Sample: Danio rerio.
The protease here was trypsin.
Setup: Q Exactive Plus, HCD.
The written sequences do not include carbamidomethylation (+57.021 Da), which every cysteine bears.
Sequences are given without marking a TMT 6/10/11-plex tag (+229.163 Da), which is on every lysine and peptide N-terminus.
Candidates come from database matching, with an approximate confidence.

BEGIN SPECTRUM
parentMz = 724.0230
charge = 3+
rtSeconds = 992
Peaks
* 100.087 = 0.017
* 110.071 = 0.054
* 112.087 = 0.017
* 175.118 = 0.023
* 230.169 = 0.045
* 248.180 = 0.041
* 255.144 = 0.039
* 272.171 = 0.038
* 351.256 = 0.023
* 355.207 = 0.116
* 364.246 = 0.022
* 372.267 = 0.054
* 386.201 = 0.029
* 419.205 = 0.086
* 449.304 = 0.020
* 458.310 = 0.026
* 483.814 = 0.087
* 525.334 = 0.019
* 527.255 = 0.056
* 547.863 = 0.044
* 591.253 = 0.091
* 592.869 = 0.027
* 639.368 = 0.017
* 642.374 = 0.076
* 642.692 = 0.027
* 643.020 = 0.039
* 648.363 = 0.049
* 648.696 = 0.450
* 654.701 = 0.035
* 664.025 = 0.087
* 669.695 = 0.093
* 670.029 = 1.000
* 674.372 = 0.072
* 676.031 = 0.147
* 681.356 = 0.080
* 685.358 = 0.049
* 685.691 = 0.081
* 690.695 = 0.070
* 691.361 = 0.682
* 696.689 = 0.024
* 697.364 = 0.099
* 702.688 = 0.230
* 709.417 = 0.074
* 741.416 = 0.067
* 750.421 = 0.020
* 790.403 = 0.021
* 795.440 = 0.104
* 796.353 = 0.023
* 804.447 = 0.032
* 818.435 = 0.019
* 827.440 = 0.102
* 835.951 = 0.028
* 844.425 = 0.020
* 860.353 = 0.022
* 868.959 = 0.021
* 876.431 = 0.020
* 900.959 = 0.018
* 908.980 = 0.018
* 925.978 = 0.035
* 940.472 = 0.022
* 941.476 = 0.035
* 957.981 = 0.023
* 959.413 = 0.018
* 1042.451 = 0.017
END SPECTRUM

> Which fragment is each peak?
y1: 175.118
y2: 272.171
y3: 419.205
y5: 591.253
y8: 860.353
y9: 959.413
b2^2: 372.267
b4^2: 449.304
b10^2: 790.403
b12^2: 876.431
y2-NH3: 255.144
y3-CH4SO: 355.207
y5-CH4SO: 527.255
y8-CH4SO: 796.353
y10-CH4SO: 1042.451
b5-H3PO4^2: 483.814
b10-H3PO4^2: 741.416
b12-H3PO4^2: 827.440
b13-H3PO4^2: 900.959
precursor-H3PO4^3: 691.361
precursor-CH4SO^3: 702.688
immonium R-NH3: 112.087
whole tag: 230.169

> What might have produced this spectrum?
- KRPGS[Phospho]M[Oxidation]VGPDGDM[Oxidation]PR, 0.99

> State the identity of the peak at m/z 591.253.
What appears at m/z 591.253 is y5, namely the last 5 residues (GDMPR), charge 1+.

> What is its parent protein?
Rho GTPase-activating protein 17 (arhgap17a, F1R7M1), residues 483 to 497.